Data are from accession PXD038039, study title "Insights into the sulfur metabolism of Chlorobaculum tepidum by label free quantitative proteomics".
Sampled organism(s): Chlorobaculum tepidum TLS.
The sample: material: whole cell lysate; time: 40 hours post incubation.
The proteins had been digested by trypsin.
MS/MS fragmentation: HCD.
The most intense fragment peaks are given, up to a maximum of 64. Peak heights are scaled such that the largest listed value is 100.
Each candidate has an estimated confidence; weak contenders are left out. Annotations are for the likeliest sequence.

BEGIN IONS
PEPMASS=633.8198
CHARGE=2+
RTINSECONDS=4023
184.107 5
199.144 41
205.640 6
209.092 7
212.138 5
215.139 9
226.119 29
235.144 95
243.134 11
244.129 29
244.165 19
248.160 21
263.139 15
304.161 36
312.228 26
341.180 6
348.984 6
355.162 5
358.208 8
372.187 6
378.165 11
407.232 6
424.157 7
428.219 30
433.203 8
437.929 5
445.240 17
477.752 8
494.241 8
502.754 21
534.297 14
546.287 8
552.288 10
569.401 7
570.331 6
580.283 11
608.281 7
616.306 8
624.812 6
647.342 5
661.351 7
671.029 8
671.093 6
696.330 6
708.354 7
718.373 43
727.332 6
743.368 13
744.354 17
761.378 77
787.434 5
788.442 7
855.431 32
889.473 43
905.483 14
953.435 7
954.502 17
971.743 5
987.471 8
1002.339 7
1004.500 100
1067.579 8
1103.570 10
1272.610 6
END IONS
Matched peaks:
  304.161 y2
  433.203 y3
  546.287 y4
  761.378 y6
  889.473 y7
  445.240 y7 2+
  1004.500 y8
  502.754 y8 2+
  1103.570 y9
  552.288 y9 2+
  263.139 b2
  378.165 b3
  743.368 y6-H2O
  744.354 y6-NH3
  372.187 y6-H2O 2+
  987.471 y8-NH3
  494.241 y8-NH3 2+
  616.306 b5-H2O
  235.144 a2
  624.812 precursor-H2O 2+
  215.139 internal LE-CO
  243.134 internal LE
  244.129 internal DK
Ranked matches:
* YVDKQSLEER (0.99)
PTMs: none; Formula: C54H87N15O20; Bond coverage: 7 of 9; Protein's organism: Chlorobaculum tepidum